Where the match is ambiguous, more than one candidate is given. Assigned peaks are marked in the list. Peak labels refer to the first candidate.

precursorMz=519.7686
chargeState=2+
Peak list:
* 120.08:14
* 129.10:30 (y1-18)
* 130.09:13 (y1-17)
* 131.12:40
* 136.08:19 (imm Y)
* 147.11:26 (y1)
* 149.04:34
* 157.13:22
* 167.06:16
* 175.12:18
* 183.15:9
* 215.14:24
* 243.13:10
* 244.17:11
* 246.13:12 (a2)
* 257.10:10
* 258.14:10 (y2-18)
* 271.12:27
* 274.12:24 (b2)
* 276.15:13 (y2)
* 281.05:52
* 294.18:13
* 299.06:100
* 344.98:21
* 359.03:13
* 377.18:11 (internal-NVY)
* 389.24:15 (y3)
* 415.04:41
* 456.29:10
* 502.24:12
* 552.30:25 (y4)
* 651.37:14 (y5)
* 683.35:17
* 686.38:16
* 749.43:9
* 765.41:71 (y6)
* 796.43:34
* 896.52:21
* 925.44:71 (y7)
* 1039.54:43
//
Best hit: LC[Carbamidomethyl]NVYLEK 0.99
PTMs: carbamidomethylation on C2
Chemical formula: C46H75N11O14S
Theoretical neutral mass: 1037.5216 Da
Explained intensity: 36%
Backbone bonds with an ion: 7 of 7

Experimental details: Species sampled: Nicotiana benthamiana. Conditions of this sample: material: leaf nuclear fractions and isolated Cajal bodies; extract: fluorescence-activated sorted nuclei and particles, crosslink reversed; method: label-free, Orbitrap Exploris 480, top20 HCD; pooled peak list. The protease used was trypsin. Fragment peaks have been charge-reduced to 1+ wherever their charge could be determined.